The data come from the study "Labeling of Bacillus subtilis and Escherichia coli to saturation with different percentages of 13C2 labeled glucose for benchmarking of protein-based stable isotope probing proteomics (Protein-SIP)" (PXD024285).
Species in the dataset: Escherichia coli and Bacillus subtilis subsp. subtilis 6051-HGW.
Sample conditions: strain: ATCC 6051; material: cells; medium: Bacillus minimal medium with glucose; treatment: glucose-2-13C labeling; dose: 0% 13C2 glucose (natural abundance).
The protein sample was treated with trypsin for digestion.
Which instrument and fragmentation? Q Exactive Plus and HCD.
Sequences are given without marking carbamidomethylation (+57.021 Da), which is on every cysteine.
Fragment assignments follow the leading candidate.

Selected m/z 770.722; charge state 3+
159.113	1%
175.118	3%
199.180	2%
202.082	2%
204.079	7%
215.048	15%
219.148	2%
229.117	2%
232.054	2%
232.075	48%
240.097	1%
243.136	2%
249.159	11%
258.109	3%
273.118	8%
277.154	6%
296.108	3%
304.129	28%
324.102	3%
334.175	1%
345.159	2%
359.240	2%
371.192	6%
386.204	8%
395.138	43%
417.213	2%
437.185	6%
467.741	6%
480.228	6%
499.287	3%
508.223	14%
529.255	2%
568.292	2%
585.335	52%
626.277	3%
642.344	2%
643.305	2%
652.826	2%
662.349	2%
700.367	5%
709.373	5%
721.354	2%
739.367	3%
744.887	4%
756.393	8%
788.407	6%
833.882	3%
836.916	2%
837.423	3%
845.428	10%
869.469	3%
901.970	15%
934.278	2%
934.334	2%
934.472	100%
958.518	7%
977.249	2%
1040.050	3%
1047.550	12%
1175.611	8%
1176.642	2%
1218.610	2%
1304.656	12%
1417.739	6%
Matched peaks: y1+ (175.118) | internal NS (202.082) | a2+ (204.079) | b2+ (232.075) | internal EQ-H2O (240.097) | internal YI-CO (249.159) | internal EQ (258.109) | internal NSA (273.118) | internal YI (277.154) | internal CY-CO (296.108) | internal CY (324.102) | y3+ (359.240) | internal IEQ (371.192) | internal INSA (386.204) | b3+ (395.138) | internal CYI (437.185) | y8++ (467.741) | a4+ (480.228) | b4+ (508.223) | y5+ (585.335) | y11++ (652.826) | y6+ (700.367) | y12++ (709.373) | y13++ (744.887) | y14++ (788.407) | y15-NH3++ (836.916) | y7+ (837.423) | y15++ (845.428) | y16++ (901.970) | y8+ (934.472) | y17++ (958.518) | y18++ (1040.050) | y9+ (1047.550) | y10+ (1175.611) | y11+ (1304.656) | y12+ (1417.739)
Peptide: ACYIINSAIEQIPHDPELAR - 99%
Mods: only the fixed ones; Calculated mass: 2309.1474 Da; Matched intensity: 81%; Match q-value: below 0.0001; Organism: Bacillus subtilis; Stretches of unproven order: A1-C2, P16-E17, L18-A19